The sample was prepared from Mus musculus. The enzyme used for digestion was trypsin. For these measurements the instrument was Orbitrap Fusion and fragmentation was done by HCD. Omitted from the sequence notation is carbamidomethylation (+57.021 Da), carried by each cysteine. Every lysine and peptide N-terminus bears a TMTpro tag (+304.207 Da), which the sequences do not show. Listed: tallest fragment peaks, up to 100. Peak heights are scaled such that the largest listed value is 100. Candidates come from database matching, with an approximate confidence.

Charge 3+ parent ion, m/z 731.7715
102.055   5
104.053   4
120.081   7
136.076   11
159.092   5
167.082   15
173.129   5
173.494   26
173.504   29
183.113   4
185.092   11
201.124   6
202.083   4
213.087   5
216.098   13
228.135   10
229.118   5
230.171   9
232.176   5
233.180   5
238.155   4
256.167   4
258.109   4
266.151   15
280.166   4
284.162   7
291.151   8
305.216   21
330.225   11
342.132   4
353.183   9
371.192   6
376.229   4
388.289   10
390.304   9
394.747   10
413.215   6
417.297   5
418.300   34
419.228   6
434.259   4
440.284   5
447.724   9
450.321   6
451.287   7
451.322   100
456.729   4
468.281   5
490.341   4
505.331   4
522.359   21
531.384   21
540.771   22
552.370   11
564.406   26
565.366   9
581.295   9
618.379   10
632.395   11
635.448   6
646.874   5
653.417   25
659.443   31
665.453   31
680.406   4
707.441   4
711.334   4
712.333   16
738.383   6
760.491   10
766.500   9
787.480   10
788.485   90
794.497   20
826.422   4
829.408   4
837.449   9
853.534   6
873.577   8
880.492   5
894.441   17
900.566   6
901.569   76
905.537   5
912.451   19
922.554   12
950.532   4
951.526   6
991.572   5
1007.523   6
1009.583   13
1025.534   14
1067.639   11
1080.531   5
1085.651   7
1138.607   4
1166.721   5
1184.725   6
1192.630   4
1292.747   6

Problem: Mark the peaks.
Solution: 451.322 = y1 +K, 564.406 = y2 +L, 665.453 = y3 +T, 794.497 = y4 +E, 922.554 = y5 +Q, 1009.583 = y6 +S, 1292.747 = y9 +PSV, 646.874 = y9++, 418.300 = b1 +I, 531.384 = b2 +L, 659.443 = b3 +Q, 788.485 = b4 +E, 901.569 = b5 +L, 1085.651 = b7 +PS, 1184.725 = b8 +V, 905.537 = y5-NH3, 991.572 = y6-H2O, 1067.639 = b7-H2O, 1166.721 = b8-H2O, 390.304 = a1, 760.491 = a4, 873.577 = a5, 167.082 = internal PS-H2O, 185.092 = internal PS, 216.098 = internal SQ, 258.109 = internal QE, 266.151 = internal PSV-H2O, 284.162 = internal PSV, 353.183 = internal LQE-H2O, 371.192 = internal LQE, 102.055 = E immonium, 305.216 = whole tag

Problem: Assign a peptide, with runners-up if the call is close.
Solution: ILQELPSVSQETLK (0.99)

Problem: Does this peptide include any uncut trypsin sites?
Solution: None.

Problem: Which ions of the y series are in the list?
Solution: y1, y2, y3, y4, y5, y6 and y9.

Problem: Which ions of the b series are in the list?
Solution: b1, b2, b3, b4, b5, b7 and b8.